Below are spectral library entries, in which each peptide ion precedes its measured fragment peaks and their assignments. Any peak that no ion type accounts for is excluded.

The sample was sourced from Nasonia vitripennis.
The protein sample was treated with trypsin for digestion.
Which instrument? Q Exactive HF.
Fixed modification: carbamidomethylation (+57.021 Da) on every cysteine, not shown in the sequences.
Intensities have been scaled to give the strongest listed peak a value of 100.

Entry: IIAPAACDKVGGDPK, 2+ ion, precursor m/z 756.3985
1285.62: 10.0 y13
1268.63: 20.0 b13
1214.58: 20.9 y12
1117.52: 6.1 y11
1046.50: 6.8 y10
975.45: 6.2 y9
643.31: 28.6 y13^2+
607.79: 44.4 y12^2+
298.21: 9.9 b3
244.16: 100.0 y2
240.13: 7.2 internal APA
227.17: 38.0 b2
226.15: 10.7 y2-H2O
199.18: 32.5 a2
169.10: 5.7 internal AP
147.11: 9.6 y1
141.10: 4.5 internal AP-CO
129.10: 20.8 y1-H2O
Probability: 0.99

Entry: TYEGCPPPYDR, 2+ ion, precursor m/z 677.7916
1090.46: 23.2 y9
961.42: 28.9 y8
904.40: 6.8 y7
744.37: 100.0 y6
726.36: 6.4 y6-H2O
647.31: 16.6 y5
570.25: 5.2 internal PPPYD
550.26: 7.9 y4
451.18: 4.1 b4
394.16: 8.6 b3
372.69: 12.5 y6^2+
347.10: 5.6 internal EGC
329.09: 6.4 internal EGC-H2O
324.16: 4.2 y5^2+
293.11: 5.1 internal YE
265.12: 28.6 b2
237.12: 70.3 a2
175.12: 18.5 y1
136.08: 11.3 Imm-Y
133.04: 7.3 Imm-C(cam)
Probability: 0.99

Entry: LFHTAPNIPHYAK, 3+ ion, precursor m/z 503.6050
781.39: 41.6 b7
615.32: 100.0 y5
570.30: 29.9 b5
518.27: 20.5 y4
381.21: 29.8 y3
308.16: 32.0 y5^2+
201.12: 19.7 y2-NH3
147.11: 66.5 y1
136.08: 24.4 Imm-Y
130.09: 35.4 y1-NH3
129.10: 97.2 y1-H2O
120.08: 42.7 Imm-F
110.07: 57.4 Imm-H
Probability: 0.99

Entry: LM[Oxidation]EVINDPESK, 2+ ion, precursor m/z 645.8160
1030.50: 88.1 y9
901.46: 35.2 y8
802.39: 61.5 y7
689.31: 30.8 y6
613.82: 13.2 parent-CH4SO^2+
516.25: 7.7 y9^2+ isotope
515.75: 6.1 y9^2+
489.24: 21.5 b4
460.24: 100.0 y4
442.23: 9.4 y4-H2O
425.24: 5.9 b4-CH4SO
390.17: 36.1 b3
376.15: 14.2 internal M[Oxidation]EV
326.17: 8.7 b3-CH4SO
277.08: 11.1 internal M[Oxidation]E
261.13: 44.1 b2
234.14: 26.8 y2
227.10: 5.9 internal PE
197.13: 16.7 b2-CH4SO
147.11: 11.5 y1
129.10: 19.2 y1-H2O
Probability: 0.99